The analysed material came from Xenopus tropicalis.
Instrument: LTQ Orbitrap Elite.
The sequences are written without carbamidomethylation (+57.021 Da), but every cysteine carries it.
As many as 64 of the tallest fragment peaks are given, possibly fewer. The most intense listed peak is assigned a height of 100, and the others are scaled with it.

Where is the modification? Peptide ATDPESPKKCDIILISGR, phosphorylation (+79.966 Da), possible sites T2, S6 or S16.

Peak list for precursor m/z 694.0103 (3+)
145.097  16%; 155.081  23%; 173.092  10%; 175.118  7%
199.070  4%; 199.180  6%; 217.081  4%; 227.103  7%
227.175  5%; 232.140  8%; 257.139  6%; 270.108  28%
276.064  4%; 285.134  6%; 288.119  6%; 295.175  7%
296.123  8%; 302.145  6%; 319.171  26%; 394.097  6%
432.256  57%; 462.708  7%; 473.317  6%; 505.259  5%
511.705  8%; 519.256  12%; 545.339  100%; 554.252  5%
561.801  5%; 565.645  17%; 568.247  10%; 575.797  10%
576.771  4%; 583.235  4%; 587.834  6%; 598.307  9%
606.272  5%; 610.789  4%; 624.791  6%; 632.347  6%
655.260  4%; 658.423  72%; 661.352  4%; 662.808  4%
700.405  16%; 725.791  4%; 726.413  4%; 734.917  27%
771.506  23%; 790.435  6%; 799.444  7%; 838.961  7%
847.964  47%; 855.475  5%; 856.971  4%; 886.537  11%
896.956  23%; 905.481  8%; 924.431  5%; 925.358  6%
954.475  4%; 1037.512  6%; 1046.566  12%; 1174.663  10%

Site: S6. Peptide: ATDPES(+79.97)PKKCDIILISGR. Evidence: b2+ at 173.092, b3+ at 288.119 and y15++ at 896.956. Fits S6. Does not fit T2. With the modification on S6 there is a fit to y4+ at 432.256, y5+ at 545.339 and y6+ at 658.423; with it on S16 there is not.

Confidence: confident
Assigned peaks:
175.118 y1+
232.140 y2+
319.171 y3+
432.256 y4+
545.339 y5+
658.423 y6+
771.506 y7+
886.537 y8+
1046.566 y9+
1174.663 y10+
587.834 y10++
700.405 y12++
896.956 y15++
598.307 y15+++
954.475 y16++
173.092 b2+
288.119 b3+
655.260 b11++
302.145 y3-NH3+
734.917 y13-H3PO4++
799.444 y14-H3PO4++
847.964 y15-H3PO4++
905.481 y16-H3PO4++
155.081 b2-H2O+
270.108 b3-H2O+
583.235 b6-H3PO4+
606.272 b11-H3PO4++
662.808 b12-H3PO4++
145.097 a2+
661.352 parent-H3PO4+++
199.070 internal-TD-H2O
199.180 internal-II-CO
217.081 internal-TD
227.103 internal-PE
227.175 internal-II
276.064 internal-CD
394.097 internal-PES(+79.97)